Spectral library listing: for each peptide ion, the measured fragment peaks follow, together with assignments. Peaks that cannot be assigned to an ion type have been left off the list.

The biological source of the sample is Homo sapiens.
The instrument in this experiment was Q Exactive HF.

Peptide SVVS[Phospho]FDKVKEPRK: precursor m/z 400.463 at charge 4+
102.055 137 "Imm-E"
120.081 143 "Imm-F"
129.102 416 "y(1)-H2O"
130.086 67 "y(1)-NH3"
147.113 107 "y(1)"
159.113 999 "a(2)"
187.108 125 "b(2)"
303.214 54 "y(2)"
442.787 60 "y(7)²⁺"
500.300 64 "y(8)²⁺"
529.309 117 "y(4)"
573.835 45 "y(9)²⁺"
599.831 73 "b(11)-H3PO4²⁺"
608.346 97 "y(10)-H3PO4²⁺"
657.406 187 "y(5)"
756.471 137 "y(6)"
Reliability: 98%

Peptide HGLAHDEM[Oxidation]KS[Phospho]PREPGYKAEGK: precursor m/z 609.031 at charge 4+
102.055 153 "Imm-E"
110.072 749 "Imm-H"
112.087 67 "Imm-R-NH3"
129.102 999 "y(1)-H2O"
130.086 141 "y(1)-NH3"
147.113 212 "y(1)"
186.124 90 "y(2)-H2O"
195.088 163 "b(2)"
204.134 275 "y(2)"
258.638 140 "b(5)²⁺"
308.171 71 "b(3)"
316.151 151 "b(6)²⁺"
368.191 68 "y(7)-NH3²⁺"
379.208 185 "b(4)"
380.673 80 "b(7)²⁺"
386.207 69 "y(4)-H2O"
404.213 77 "y(4)"
552.745 80 "b(10)-H3PO4²⁺"
584.536 185 "p-H3PO4⁴⁺"
584.786 230 "p-H3PO4⁴⁺ iso1"
607.321 76 "y(11)-H2O²⁺"
616.326 658 "y(11)²⁺"
650.838 108 "y(12)-H3PO4²⁺"
651.335 152 "y(12)-H3PO4²⁺ iso1"
849.443 65 "y(8)"
Reliability: 99%